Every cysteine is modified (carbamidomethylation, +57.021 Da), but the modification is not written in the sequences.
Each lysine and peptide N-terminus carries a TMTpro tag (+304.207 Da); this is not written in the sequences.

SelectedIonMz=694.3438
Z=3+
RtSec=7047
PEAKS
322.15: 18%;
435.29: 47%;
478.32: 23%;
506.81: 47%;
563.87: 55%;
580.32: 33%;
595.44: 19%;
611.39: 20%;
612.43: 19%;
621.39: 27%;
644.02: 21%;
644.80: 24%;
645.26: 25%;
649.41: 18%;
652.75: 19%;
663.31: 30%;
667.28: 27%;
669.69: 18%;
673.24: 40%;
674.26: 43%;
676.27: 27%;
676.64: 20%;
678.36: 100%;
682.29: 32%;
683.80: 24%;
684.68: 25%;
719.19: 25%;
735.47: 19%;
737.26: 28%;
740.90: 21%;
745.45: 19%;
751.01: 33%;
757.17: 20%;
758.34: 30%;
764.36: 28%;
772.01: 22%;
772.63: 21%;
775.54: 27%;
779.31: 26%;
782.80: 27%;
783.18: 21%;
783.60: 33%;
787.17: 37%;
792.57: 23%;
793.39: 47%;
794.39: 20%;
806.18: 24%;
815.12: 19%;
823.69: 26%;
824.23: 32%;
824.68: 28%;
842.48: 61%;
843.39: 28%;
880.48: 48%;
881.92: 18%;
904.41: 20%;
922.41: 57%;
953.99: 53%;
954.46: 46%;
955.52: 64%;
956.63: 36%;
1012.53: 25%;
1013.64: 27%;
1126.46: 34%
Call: FFQDIGFEDGWLM[Oxidation]R
How sure: 0.99
Mods: oxidation on M13; Elemental formula: C91[13C]7H138N20[15N]2O26S; Calculated monoisotopic mass: 2080.0049 Da; Matched intensity: 42%; Bond coverage: 10 of 13; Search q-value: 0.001; Protein: Lysosomal phospholipase A and acyltransferase (PLA2G15, A0A1D5RAG6); Position in protein: 298-311; Measured neutral mass: 2080.010 Da
What each peak is:
mz,ion
322.15,y2
435.29,y3
621.39,y4
678.36,y5
793.39,y6
922.41,y7
1126.46,y9
563.87,y9++
842.48,b4
955.52,b5
1012.53,b6
580.32,b7++
644.80,b8++
824.23,b11++
880.48,b12++
953.99,b13++
904.41,y7-H2O
794.39,y6 13C
843.39,b4 13C
956.63,b5 13C

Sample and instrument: The sample was obtained from Macaca mulatta. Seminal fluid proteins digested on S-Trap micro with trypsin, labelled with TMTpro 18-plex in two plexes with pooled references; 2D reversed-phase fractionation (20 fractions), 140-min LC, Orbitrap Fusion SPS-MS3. Conditions of this sample: run type: fraction series; material: seminal fluid; mixed conditions: pre-THC, moderate THC, heavy THC and post-discontinuation samples plus pooled reference. Cleavage enzyme: trypsin. The instrument was Orbitrap Fusion. Fragments were measured at unit resolution, so match them within 0.5 m/z.